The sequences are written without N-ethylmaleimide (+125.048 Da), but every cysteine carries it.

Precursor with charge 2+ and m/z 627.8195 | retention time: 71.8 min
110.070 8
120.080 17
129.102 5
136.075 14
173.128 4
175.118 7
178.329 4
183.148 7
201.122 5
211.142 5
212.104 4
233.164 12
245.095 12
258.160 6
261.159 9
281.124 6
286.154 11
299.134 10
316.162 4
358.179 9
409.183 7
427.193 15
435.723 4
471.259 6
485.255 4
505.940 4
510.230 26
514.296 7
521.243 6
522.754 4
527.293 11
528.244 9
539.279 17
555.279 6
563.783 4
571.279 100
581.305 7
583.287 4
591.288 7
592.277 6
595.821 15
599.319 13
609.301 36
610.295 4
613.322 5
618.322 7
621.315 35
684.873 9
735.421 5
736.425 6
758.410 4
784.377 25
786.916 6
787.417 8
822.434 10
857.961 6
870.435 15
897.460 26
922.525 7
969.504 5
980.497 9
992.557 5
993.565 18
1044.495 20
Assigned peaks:
y_1 +R 175.12
y_4 +PYW 621.32
y_5 +Y 784.38
y_6 +L 897.46
y_7 +M(ox) 1044.50
y_7^2+ 522.75
y_8^2+ +P 571.28
b_2 +LP 211.14
b_3 +M(ox) 358.18
b_4 +L 471.26
y_7-CH4SO 980.50
y_8-CH4SO^2+ 539.28
a_2 183.15
prec-CH4SO^2+ 595.82
internal PM(ox)LY 521.24
immonium Y 136.08
Match: LPM(ox)LYPYWR 0.99
Mods: oxidation on M3 | Elemental formula: C62H87N13O13S | Theoretical neutral mass: 1253.6267 Da | Mass error: -1.8 ppm | Matched intensity: 43% | Cleavages seen: 6 of 8 | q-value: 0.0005 | Residues the ladder does not order: P6-W8

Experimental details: Species in the dataset: Yarrowia lipolytica and Rhodotorula toruloides. The enzyme used for digestion was trypsin. Fragmentation type: HCD.